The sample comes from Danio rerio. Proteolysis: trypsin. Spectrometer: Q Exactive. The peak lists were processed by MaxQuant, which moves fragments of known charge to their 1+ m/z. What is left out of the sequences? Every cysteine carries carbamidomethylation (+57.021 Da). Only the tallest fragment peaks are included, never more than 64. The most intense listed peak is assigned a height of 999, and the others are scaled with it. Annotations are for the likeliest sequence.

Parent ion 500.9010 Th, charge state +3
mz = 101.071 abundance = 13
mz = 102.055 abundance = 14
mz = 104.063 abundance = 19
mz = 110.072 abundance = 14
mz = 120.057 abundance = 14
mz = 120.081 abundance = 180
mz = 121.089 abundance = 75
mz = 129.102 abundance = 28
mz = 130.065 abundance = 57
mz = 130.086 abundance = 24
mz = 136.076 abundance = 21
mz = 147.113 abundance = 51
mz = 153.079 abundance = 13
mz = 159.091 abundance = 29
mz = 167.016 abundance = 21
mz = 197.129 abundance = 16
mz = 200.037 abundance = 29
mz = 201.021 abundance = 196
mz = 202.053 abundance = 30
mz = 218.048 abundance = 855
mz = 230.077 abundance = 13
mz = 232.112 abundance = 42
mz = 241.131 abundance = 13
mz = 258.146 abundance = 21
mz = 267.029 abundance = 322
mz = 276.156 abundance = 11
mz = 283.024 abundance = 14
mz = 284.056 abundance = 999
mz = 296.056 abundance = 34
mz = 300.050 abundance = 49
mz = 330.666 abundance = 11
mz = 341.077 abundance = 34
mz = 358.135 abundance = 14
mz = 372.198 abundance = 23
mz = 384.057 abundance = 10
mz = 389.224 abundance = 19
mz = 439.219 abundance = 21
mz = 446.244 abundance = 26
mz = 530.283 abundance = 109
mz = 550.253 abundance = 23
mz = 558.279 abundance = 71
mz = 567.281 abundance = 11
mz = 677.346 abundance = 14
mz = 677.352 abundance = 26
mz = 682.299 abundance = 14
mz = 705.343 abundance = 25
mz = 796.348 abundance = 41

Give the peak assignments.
{"Imm-Q": 101.07, "Imm-E": 102.06, "Imm-F": 120.08, "y1-H2O": 129.10, "y1-NH3": 130.09, "Imm-Y": 136.08, "y1": 147.11, "Imm-W": 159.09, "b2-NH3": 241.13, "y2-H2O": 258.15, "y2": 276.16, "b3": 372.20, "y3": 439.22, "a4": 530.28, "y4-NH3": 550.25, "b4": 558.28, "y4": 567.28, "a5": 677.35, "y5": 682.30, "b5": 705.34, "y6": 796.35}

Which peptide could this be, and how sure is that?
TRNWFNDQYEK
Est. probability: 0.99